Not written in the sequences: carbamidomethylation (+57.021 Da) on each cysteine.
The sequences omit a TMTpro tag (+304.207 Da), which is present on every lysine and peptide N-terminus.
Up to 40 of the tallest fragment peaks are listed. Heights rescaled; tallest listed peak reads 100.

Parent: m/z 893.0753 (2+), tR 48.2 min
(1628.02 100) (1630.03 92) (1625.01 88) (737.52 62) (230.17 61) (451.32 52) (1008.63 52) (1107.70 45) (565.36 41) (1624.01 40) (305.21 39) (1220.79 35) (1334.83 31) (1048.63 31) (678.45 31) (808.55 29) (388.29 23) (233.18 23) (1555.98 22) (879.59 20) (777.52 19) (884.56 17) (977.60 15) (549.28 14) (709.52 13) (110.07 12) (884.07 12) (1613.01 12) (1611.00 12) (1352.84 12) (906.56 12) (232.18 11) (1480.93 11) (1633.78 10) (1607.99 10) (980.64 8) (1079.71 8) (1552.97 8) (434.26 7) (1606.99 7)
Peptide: KAAEVLNK
Posterior probability: 99%
Explained intensity: 50% | Backbone bonds with an ion: 7 of 7 | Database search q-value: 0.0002 | Protein match: Heterogeneous nuclear ribonucleoprotein M (HNRNPM, P52272) | Organism: Homo sapiens
Fragment ions: tag ion at 305.21 | y1 at 451.32 | y2 at 565.36 | y3 at 678.45 | a1 at 709.52 | b1 at 737.52 | y4 at 777.52 | b2 at 808.55 | b3 at 879.59 | parent-H2O^2+ at 884.07 | parent-NH3^2+ at 884.56 | y5 at 906.56 | y6 at 977.60 | a4 at 980.64 | b4 at 1008.63 | y7 at 1048.63 | a5 at 1079.71 | b5 at 1107.70 | b6 at 1220.79 | b7 at 1334.83

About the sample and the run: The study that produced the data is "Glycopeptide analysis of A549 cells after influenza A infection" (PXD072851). Experimental condition: organism: Homo sapiens; influenza A virus; strain: A549; material: cells; fraction: F14. Cleaved with trypsin. The peptide ions were fragmented by HCD.